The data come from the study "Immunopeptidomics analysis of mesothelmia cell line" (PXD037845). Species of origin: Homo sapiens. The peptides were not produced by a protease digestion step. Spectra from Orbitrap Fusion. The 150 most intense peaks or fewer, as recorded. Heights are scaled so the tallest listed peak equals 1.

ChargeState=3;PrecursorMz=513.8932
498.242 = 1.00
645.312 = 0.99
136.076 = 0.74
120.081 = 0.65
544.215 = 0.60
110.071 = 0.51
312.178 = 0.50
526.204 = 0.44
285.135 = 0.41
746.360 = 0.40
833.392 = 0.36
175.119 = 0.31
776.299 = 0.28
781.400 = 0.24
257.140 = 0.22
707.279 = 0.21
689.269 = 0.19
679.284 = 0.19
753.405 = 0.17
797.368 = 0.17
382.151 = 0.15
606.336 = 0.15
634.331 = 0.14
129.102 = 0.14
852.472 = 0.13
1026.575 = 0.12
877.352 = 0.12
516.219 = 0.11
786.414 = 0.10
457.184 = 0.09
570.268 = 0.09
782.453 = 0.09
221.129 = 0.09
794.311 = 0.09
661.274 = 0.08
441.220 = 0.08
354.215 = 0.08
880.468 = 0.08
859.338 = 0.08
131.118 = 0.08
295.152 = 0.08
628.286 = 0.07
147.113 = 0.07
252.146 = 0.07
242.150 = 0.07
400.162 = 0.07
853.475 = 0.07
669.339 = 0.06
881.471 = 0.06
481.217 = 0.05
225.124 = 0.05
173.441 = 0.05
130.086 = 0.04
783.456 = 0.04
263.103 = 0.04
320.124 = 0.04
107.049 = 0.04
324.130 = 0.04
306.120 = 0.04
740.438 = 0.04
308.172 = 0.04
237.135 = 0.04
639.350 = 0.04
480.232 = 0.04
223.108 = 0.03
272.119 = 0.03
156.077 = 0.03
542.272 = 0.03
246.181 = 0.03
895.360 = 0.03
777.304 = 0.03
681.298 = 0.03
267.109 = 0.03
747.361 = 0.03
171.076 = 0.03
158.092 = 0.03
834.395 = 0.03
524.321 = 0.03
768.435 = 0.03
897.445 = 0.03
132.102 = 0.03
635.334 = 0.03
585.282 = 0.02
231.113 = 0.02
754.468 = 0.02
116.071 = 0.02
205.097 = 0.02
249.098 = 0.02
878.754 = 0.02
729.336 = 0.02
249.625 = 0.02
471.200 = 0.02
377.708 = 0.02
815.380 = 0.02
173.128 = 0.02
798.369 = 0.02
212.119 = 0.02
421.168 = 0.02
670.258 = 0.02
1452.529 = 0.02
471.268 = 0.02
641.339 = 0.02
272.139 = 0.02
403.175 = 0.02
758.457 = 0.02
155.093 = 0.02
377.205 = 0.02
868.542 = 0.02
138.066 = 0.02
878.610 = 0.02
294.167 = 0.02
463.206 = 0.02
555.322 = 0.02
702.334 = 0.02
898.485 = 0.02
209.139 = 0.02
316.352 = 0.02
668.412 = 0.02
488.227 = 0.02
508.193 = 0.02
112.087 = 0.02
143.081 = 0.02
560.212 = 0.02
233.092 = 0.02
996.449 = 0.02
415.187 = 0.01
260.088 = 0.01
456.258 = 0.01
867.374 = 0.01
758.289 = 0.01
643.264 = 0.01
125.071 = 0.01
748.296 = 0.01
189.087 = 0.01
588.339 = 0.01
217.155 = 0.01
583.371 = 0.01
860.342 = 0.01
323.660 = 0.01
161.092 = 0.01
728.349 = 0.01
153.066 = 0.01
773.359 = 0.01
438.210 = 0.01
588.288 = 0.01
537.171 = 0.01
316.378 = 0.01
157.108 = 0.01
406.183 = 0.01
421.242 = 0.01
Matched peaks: 175.119 [y1], 312.178 [y2], 441.220 [y3], 498.242 [y4], 249.625 [y4^2], 645.312 [y5], 746.360 [y6], 833.392 [y7], 996.449 [y8], 285.135 [b2], 400.162 [b3], 457.184 [b4], 544.215 [b5], 707.279 [b6], 794.311 [b7], 895.360 [b8], 157.108 [y1-H2O], 158.092 [y1-NH3], 294.167 [y2-H2O], 295.152 [y2-NH3], 480.232 [y4-H2O], 481.217 [y4-NH3], 628.286 [y5-NH3], 728.349 [y6-H2O], 729.336 [y6-NH3], 815.380 [y7-H2O], 382.151 [b3-H2O], 526.204 [b5-H2O], 689.269 [b6-H2O], 776.299 [b7-H2O], 877.352 [b8-H2O], 257.140 [a2], 516.219 [a5], 679.284 [a6], 161.092 [int. ST-CO], 171.076 [int. ST-H2O], 189.087 [int. ST], 205.097 [int. FG], 249.098 [int. EH-H2O], 260.088 [int. DGS], 263.103 [int. FD], 267.109 [int. EH], 306.120 [int. GEH-H2O], 320.124 [int. FDG], 324.130 [int. GEH], 471.200 [int. FGEH], 110.071 [Imm-H], 112.087 [Imm-R-NH3], 120.081 [Imm-F], 136.076 [Imm-Y], 747.361 [y6 isotope], 777.304 [b7-H2O isotope], 834.395 [y7 isotope]
Leading candidate: HFDGSYSTFGEHR
Confidence in the match: 99%
Modified residues: none
Intensity explained: 70%
Cleavages seen: 11 of 12
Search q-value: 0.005
Protein match: Alpha-2-macroglobulin (A2M, Q7SIH1)
Measured neutral mass: 1538.658 Da
Residues whose order the peaks leave open: H1-F2